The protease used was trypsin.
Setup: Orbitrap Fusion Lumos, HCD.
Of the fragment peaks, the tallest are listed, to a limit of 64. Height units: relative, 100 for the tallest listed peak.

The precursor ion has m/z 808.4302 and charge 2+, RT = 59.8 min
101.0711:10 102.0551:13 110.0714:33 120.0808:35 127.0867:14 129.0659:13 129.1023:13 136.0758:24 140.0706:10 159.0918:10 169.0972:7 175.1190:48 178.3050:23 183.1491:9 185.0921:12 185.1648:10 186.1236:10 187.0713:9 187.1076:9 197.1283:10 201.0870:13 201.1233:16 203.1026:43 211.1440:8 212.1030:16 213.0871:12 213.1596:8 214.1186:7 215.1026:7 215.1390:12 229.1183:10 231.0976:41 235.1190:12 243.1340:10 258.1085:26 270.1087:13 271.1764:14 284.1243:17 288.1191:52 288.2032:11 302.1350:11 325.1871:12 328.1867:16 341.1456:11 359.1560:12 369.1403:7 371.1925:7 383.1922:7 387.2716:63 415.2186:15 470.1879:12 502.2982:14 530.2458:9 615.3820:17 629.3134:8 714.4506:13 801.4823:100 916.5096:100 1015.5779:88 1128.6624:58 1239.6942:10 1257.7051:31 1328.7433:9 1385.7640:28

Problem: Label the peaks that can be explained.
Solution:
- 175.1190: y1 +R
- 288.2032: y2 +I
- 387.2716: y3 +V
- 502.2982: y4 +D
- 615.3820: y5 +L
- 714.4506: y6 +V
- 801.4823: y7 +S
- 916.5096: y8 +D
- 1015.5779: y9 +V
- 1128.6624: y10 +L
- 1257.7051: y11 +E
- 1328.7433: y12 +A
- 1385.7640: y13 +G
- 231.0976: b2 +TE
- 288.1191: b3 +G
- 359.1560: b4 +A
- 271.1764: y2-NH3
- 1239.6942: y11-H2O
- 213.0871: b2-H2O
- 270.1087: b3-H2O
- 341.1456: b4-H2O
- 470.1879: b5-H2O
- 203.1026: a2
- 101.0711: internal-GA-CO
- 129.0659: internal-GA
- 169.0972: internal-SV-H2O
- 185.1648: internal-LV-CO
- 187.0713: internal-EG
- 187.1076: internal-SV
- 201.0870: internal-AE
- 201.1233: internal-LD-CO
- 213.1596: internal-LV
- 215.1026: internal-VD
- 215.1390: internal-EL-CO
- 229.1183: internal-LD
- 243.1340: internal-EL
- 258.1085: internal-EGA
- 284.1243: internal-VDS-H2O
- 302.1350: internal-VDS
- 328.1867: internal-LVD
- 371.1925: internal-GAEL
- 415.2186: internal-LVDS
- 102.0551: Imm-E

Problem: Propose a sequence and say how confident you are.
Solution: TEGAELVDSVLDVIR
Confidence: very strong

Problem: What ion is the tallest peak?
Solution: Peak m/z 916.5096 -> y8: the last 8 residues (DSVLDVIR), charge 1+.

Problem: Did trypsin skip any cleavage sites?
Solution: No missed sites.

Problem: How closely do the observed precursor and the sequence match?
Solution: Compared with the calculated m/z (808.4305), the error amounts to -0.4 ppm.